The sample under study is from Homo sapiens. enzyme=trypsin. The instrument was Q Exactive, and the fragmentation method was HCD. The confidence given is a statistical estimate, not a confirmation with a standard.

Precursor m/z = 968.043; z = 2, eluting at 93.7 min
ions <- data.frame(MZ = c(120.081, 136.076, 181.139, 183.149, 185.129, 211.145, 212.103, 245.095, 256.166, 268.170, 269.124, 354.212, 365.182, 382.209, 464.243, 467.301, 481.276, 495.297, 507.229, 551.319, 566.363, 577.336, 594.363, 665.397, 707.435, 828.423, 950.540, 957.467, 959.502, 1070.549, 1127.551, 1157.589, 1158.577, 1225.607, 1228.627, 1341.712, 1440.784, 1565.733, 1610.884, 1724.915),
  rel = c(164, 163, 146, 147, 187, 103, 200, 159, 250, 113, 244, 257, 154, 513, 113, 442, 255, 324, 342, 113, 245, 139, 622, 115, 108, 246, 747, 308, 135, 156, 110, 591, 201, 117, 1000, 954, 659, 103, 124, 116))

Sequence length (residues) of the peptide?
18 residues long.

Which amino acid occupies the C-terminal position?
The residue is arginine (R).

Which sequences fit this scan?
LPNGLVIASLENYSPVSR[Label:13C(6)] (prob. 90%)

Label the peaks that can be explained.
Imm-Y 136.076
y1 181.139
a2 183.149
int IA 185.129
b2 211.145
int PN 212.103
y2 268.170
int PNG 269.124
a4 354.212
b4-NH3 365.182
b4 382.209
a5 467.301
int PNGLV 481.276
b5 495.297
y5 551.319
a6 566.363
b6-NH3 577.336
b6 594.363
b7 707.435
y7 828.423
y8 957.467
y9 1070.549
y10 1157.589
y11 1228.627
y12 1341.712
y13 1440.784
y15 1610.884
y16 1724.915

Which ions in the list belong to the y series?
y1, y2, y5, y7, y8, y9, y10, y11, y12, y13, y15 and y16.

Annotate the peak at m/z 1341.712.
You are looking at y12 at m/z 1341.712, which corresponds to the last 12 residues (IASLENYSPVSR), charge 1+.

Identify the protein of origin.
Cytochrome b-c1 complex subunit 2, mitochondrial (UQCRC2, P22695), residues 43 to 60.

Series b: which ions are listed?
b2, b4, b5, b6 and b7.